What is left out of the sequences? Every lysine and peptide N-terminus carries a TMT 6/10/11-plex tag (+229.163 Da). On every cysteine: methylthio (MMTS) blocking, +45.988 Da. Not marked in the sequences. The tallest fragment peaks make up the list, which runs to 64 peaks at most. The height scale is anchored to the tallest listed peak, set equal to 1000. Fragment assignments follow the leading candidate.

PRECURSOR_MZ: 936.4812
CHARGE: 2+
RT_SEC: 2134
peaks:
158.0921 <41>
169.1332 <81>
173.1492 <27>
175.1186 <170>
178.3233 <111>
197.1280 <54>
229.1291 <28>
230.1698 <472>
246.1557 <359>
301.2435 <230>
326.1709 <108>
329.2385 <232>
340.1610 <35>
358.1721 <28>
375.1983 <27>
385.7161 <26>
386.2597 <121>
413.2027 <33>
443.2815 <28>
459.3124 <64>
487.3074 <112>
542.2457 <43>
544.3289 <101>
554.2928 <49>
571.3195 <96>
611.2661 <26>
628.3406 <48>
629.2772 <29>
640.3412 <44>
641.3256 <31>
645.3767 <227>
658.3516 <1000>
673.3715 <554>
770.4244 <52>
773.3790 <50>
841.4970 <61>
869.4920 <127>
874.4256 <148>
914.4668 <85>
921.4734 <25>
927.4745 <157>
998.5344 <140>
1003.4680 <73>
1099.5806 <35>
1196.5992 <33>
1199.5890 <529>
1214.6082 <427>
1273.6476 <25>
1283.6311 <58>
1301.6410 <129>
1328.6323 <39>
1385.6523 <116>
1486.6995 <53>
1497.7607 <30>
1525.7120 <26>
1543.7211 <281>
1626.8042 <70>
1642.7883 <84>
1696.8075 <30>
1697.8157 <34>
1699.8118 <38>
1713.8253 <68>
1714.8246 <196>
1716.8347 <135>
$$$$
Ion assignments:
- y1+ +R, 175.1186
- y2+ +A, 246.1557
- y3+ +E, 375.1983
- y5+ +PV, 571.3195
- y6+ +S, 658.3516
- y7+ +D, 773.3790
- y8+ +T, 874.4256
- y9+ +E, 1003.4680
- y11+ +PV, 1199.5890
- y12+ +E, 1328.6323
- y13+ +G, 1385.6523
- y14+ +T, 1486.6995
- y15+ +G, 1543.7211
- b1+ +V, 329.2385
- b2+ +G, 386.2597
- b3+ +T, 487.3074
- b4+ +G, 544.3289
- b5+ +E, 673.3715
- b6+ +P, 770.4244
- b7+ +V, 869.4920
- b8+ +E, 998.5344
- b9+ +T, 1099.5806
- b10+ +D, 1214.6082
- b11+ +S, 1301.6410
- b13+ +PV, 1497.7607
- b14+ +E, 1626.8042
- y1-NH3+, 158.0921
- y2-NH3+, 229.1291
- y3-NH3+, 358.1721
- y5-NH3+, 554.2928
- y6-H2O+, 640.3412
- y6-NH3+, 641.3256
- y15-H2O+, 1525.7120
- b10-H2O+, 1196.5992
- b11-H2O+, 1283.6311
- a1+, 301.2435
- a3+, 459.3124
- a5+, 645.3767
- a7+, 841.4970
- a11+, 1273.6476
- parent-H2O++, 927.4745
- internal PV-CO, 169.1332
- internal PV, 197.1280
- internal EPV, 326.1709
- internal SPVE, 413.2027
- internal PVETD, 542.2457
- internal PVETDS, 629.2772
- tag ion, 230.1698
Candidate: VGTGEPVETDSPVEAR
Posterior probability: 99%
Molecular formula: C76[13C]4H131N20[15N]O30 | Share of listed intensity explained: 88% | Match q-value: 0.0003 | Source protein: Titin (Ttn, A2ASS6) | Organism: Mus musculus

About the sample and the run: Organism(s): Mus musculus. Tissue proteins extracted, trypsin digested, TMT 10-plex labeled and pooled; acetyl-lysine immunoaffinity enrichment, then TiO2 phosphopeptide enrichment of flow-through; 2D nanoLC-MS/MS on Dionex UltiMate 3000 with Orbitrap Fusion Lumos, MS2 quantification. The digest was prepared with trypsin. Instrument used: Orbitrap Fusion Lumos.